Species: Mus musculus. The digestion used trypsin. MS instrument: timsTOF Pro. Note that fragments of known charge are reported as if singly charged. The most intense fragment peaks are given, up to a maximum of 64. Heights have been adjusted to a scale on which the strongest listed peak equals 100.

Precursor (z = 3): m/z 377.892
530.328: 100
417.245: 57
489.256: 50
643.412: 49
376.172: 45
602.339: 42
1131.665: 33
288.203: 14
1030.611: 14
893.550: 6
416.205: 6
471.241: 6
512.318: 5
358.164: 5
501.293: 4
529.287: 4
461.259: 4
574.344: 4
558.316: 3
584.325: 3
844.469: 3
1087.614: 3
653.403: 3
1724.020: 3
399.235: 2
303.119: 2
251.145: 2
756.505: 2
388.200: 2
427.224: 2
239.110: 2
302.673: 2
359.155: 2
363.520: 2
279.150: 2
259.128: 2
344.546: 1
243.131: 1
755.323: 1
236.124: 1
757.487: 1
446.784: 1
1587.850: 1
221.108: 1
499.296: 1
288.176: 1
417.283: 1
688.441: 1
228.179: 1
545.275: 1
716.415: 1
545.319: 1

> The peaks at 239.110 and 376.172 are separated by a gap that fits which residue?
The distance between the peaks is 137.062, which fits the residue mass of histidine (H), 137.059.

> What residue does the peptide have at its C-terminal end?
That is arginine (R).

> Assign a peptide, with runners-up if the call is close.
- THHILIELR (near certain, 99%)

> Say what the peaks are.
b4-H2O^2+ (236.12), b2 (239.11), y2 (288.20), b3-H2O (358.16), b3 (376.17), y3-H2O (399.24), y3 (417.25), a4 (461.26), b4-H2O (471.24), b4 (489.26), int. HHIL (501.29), y4-H2O (512.32), y4 (530.33), a5 (574.34), b5-H2O (584.33), b5 (602.34), y5 (643.41), b7 (844.47), y7 (893.55), y8 (1030.61), p (1131.67)

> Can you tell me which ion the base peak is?
That's y4 at m/z 530.328, in other words the last 4 residues (IELR), charge 1+.

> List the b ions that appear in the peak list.
b2, b3, b4, b5 and b7.

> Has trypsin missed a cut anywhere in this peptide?
It has none.